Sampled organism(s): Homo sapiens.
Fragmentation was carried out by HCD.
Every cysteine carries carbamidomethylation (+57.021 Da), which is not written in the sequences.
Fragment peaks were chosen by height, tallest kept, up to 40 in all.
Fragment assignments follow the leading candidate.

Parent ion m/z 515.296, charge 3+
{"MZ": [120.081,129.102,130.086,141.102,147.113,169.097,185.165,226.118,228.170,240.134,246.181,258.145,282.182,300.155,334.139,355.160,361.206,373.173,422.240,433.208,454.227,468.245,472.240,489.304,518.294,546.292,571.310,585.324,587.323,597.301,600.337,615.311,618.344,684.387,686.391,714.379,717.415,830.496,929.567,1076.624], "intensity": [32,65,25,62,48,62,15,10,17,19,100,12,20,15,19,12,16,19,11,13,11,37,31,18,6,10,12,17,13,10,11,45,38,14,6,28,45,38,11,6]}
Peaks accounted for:
m/z 147.113: y1 +K
m/z 246.181: y2 +V
m/z 361.206: y3 +D
m/z 489.304: y4 +K
m/z 618.344: y5 +E
m/z 717.415: y6 +V
m/z 830.496: y7 +L
m/z 929.567: y8 +V
m/z 1076.624: y9 +F
m/z 169.097: b2 +PA
m/z 282.182: b3 +L
m/z 468.245: b5 +GE
m/z 615.311: b6 +F
m/z 714.379: b7 +V
m/z 129.102: y1-H2O
m/z 130.086: y1-NH3
m/z 228.170: y2-H2O
m/z 600.337: y5-H2O
m/z 597.301: b6-H2O
m/z 141.102: a2
m/z 686.391: a7
m/z 240.134: internal EK-H2O
m/z 258.145: internal EK
m/z 300.155: internal LGE
m/z 334.139: internal GEF
m/z 355.160: internal EKD-H2O
m/z 373.173: internal EKD
m/z 433.208: internal GEFV
m/z 472.240: internal VEKD
m/z 120.081: F immonium
Call: PALGEFVLVEKDVK [almost certain]
PTMs: none; Chemical formula: C72H118N16O21; Explained intensity: 88%; Organism: Homo sapiens; Measured neutral mass: 1542.866 Da; Stretches of unproven order: P1-A2, G4-E5